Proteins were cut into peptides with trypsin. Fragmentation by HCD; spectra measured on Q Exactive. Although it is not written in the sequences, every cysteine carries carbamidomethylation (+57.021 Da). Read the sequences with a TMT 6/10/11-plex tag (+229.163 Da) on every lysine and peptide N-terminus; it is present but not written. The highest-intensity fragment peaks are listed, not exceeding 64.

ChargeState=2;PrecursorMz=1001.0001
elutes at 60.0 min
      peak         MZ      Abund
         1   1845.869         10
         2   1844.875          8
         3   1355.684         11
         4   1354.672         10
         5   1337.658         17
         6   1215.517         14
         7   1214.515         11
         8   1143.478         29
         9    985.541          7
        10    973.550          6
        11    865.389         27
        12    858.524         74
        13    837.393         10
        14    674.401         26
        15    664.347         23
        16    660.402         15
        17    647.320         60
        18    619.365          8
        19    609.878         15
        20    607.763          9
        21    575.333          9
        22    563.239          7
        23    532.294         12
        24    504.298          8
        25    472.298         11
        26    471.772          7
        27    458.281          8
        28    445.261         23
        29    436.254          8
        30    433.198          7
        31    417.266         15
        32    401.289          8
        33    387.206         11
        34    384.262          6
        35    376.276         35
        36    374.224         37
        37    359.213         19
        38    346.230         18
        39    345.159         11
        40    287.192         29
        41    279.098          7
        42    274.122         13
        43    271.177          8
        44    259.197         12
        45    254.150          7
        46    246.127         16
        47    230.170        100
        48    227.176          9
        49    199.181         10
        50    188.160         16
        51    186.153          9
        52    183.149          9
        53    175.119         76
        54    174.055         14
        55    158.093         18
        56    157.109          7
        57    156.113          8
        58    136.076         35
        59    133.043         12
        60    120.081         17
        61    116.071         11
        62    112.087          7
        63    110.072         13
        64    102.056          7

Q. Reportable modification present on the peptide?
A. Yes, this peptide carries dioxidation on W6.

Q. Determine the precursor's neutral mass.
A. Taking the proton mass 1.00728 off the m/z and then multiplying by 2 gives 1999.986 Da.

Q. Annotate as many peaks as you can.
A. y1 +R (175.12) | y3 +LL (401.29) | y5 +CI (674.40) | y7 +AL (858.52) | y8 +D (973.55) | y10 +W[Dioxidation]Y (1354.67) | b1 +G (287.19) | b2 +S (374.22) | b3 +A (445.26) | b4 +S (532.29) | b5 +D (647.32) | b6 +W[Dioxidation] (865.39) | b8 +YD (1143.48) | b9 +A (1214.52) | y1-H2O (157.11) | y1-NH3 (158.09) | y2-NH3 (271.18) | y3-NH3 (384.26) | y10-NH3 (1337.66) | a1 (259.20) | a2 (346.23) | a3 (417.27) | a4 (504.30) | a6 (837.39) | internal IL-CO (199.18) | internal IL (227.18) | internal LC-CO (246.13) | internal LC (274.12) | internal YD (279.10) | internal ALC (345.16) | internal LCI (387.21) | immonium R-NH3 (112.09) | immonium C(cam) (133.04) | immonium Y (136.08) | intact tag (230.17) | b9 iso1 (1215.52) | y10 iso1 (1355.68)

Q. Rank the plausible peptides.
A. GSASDW[Dioxidation]YDALCILLR
Posterior probability: 90%
Other contenders: none close

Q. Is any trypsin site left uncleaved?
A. There are none.